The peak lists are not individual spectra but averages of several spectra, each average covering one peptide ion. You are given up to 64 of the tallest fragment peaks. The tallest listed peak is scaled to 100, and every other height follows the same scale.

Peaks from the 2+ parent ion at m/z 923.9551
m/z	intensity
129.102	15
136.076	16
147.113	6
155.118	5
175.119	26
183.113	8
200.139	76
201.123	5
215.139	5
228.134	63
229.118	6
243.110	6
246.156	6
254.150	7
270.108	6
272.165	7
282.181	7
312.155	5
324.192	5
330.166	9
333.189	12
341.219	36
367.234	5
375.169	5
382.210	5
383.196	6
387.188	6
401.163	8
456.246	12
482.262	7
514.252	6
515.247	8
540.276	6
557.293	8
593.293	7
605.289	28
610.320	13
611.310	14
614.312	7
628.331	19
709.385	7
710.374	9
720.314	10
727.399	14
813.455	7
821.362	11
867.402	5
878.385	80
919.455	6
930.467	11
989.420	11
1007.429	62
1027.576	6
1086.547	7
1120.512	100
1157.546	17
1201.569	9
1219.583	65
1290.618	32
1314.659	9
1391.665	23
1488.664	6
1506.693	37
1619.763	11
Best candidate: NLLDTAVLEGTDE[Methyl]ESAR
Reliability: 50%
Other candidates: NLLDTAVLEGTDEE[Methyl]SAR [50%]
Too few site-determining ions to place the modification firmly.
Matched peaks, assuming the first: 1120.512 [y10]; 878.385 [y8]; 200.139 [a2]; 1219.583 [y11]; 228.134 [b2]; 1007.429 [y9]; 1506.693 [y14]; 341.219 [b3]; 1290.618 [y12]; 605.289 [y5]; 175.119 [y1]; 1391.665 [y13]; 628.331 [b6]; 727.399 [b7]; 611.310 [b6-NH3]; 610.320 [b6-H2O]; 333.189 [y3]; 456.246 [b4]; 1619.763 [y15]; 989.420 [y9-H2O]; 821.362 [y7]; 720.314 [y6]; 710.374 [b7-NH3]; 330.166 [internal LDT]; 1201.569 [y11-H2O]; 557.293 [b5]; 709.385 [b7-H2O]; 272.165 [internal TAV]; 254.150 [internal TAV-H2O]; 387.188 [internal DTAV]; 229.118 [internal LD]; 246.156 [y2]; 324.192 [b3-NH3]; 312.155 [internal LDT-H2O]; 201.123 [internal LD-CO]

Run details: The sample derives from Escherichia coli. Ion dissociation was performed by HCD.